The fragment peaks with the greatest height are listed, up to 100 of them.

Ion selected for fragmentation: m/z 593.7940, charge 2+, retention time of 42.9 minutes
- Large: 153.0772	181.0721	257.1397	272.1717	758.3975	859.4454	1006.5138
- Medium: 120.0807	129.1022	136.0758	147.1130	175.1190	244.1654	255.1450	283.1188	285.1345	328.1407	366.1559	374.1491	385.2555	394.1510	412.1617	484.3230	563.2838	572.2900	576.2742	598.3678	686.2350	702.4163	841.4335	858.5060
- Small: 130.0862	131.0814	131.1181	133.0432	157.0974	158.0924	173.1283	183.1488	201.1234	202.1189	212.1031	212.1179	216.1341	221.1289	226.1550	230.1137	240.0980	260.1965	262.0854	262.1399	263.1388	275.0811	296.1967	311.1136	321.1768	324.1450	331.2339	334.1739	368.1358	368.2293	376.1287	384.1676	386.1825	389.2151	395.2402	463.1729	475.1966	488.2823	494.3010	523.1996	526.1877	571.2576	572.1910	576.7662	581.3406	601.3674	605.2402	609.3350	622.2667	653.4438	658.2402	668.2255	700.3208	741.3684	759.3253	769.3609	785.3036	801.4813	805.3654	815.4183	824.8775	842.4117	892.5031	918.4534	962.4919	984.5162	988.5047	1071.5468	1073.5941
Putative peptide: [+43.0058]-HFTC[+57.0215]NVLPR 0.99
Modifications: carbamylation on the N-terminus and carbamidomethylation on C4
Formula: C51H79N17O14S
Theoretical neutral mass: 1185.5713 Da
Intensity explained: 55%
Protein: 1,4-alpha-glucan-branching enzyme (GBE1, Q04446)
Protein positions: 218-226
Organism: Homo sapiens
Observed mass: 1185.573 Da
Residues whose order the peaks leave open: none
Fragment ions: Imm-F = 120.0807, Imm-C(cam) = 133.0432, a1 = 153.0772, y1-NH3 = 158.0924, y1 = 175.1190, b1 = 181.0721, y2-NH3 = 255.1450, int(TC[+57.0215]) = 262.0854, y2 = 272.1717, int(C[+57.0215]N) = 275.0811, b2 = 328.1407, y3-NH3 = 368.2293, int(C[+57.0215]NV) = 374.1491, int(TC[+57.0215]N) = 376.1287, y3 = 385.2555, int(TC[+57.0215]NV) = 475.1966, y4 = 484.3230, int(FTC[+57.0215]N) = 523.1996, y5-NH3 = 581.3406, y5 = 598.3678, b5-NH3 = 686.2350, y6-NH3 = 741.3684, y6 = 758.3975, b6-NH3 = 785.3036, y7-H2O = 841.4335, y7-NH3 = 842.4117, y7 = 859.4454, y8-H2O = 988.5047, y8 = 1006.5138

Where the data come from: Sample from Homo sapiens. Recorded for this sample: clinical group: histologically normal; time: adult; material: CD4+ T cells; extract: basic reversed-phase peptide fractionation; method: basic reversed-phase fractionation, LTQ Orbitrap Elite; fraction: 11. Cleaved with trypsin. These are HCD spectra.